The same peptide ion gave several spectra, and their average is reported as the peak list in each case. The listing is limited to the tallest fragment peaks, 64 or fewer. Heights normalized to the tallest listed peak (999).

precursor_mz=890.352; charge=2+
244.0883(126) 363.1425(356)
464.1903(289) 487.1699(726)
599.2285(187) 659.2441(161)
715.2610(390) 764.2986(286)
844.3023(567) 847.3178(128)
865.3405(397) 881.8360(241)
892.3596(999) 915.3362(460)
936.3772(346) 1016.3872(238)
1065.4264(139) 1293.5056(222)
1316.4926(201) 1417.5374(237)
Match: GDAAGDPMEATNDATSQE
Reliability: fairly confident, 90%
Other contenders: none close
Monoisotopic mass: 1778.6901 Da
Cleavages seen: 8 of 17
Residues whose order the peaks leave open: G1-A3, A4-D6, P7-M8, N12-A14, S16-E18
Labelled peaks: 487.1699 [b6] | 844.3023 [b9] | 915.3362 [b10] | 865.3405 [y8] | 715.2610 [b8] | 363.1425 [y3] | 936.3772 [y9] | 464.1903 [y4] | 764.2986 [y7] | 881.8360 [precursor-NH3++] | 1016.3872 [b11] | 1417.5374 [b15] | 1293.5056 [y12] | 1316.4926 [b14] | 1065.4264 [y10] | 847.3178 [y8-H2O] | 244.0883 [b3]

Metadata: Species of origin: Zea mays. Fragmentation: CID.